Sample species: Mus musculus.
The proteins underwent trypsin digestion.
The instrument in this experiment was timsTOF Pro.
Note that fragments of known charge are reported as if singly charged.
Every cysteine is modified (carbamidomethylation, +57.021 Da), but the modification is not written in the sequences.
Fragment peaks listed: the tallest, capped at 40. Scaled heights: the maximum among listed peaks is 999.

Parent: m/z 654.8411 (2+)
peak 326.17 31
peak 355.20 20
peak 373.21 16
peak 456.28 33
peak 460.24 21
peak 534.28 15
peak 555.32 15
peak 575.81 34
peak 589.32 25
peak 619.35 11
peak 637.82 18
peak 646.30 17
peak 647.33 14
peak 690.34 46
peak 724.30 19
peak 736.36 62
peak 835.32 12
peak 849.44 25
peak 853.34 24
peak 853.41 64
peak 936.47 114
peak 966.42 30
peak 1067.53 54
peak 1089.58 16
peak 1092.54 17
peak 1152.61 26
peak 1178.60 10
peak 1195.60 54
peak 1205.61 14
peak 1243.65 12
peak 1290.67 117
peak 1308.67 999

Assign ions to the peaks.
y(5): 589.32
y(6): 736.36
y(7): 849.44
y(8): 936.47
y(9)^2: 575.81
b(3): 373.21
b(4): 460.24
y(4)-H2O: 456.28
b(3)-H2O: 355.20
b(5)-H2O: 555.32
precursor: 1308.67

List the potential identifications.
GTK(+86.04)SLM(+15.99)DEVVK [very likely]

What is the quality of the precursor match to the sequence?
The calculated m/z comes out at 654.8394, for an error of +2.6 ppm.

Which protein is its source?
Phosphoglycerate kinase 1 (Pgk1, P09411), residues 351 to 361.

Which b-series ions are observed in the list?
b3 and b4.

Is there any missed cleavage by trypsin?
Missed sites: 0.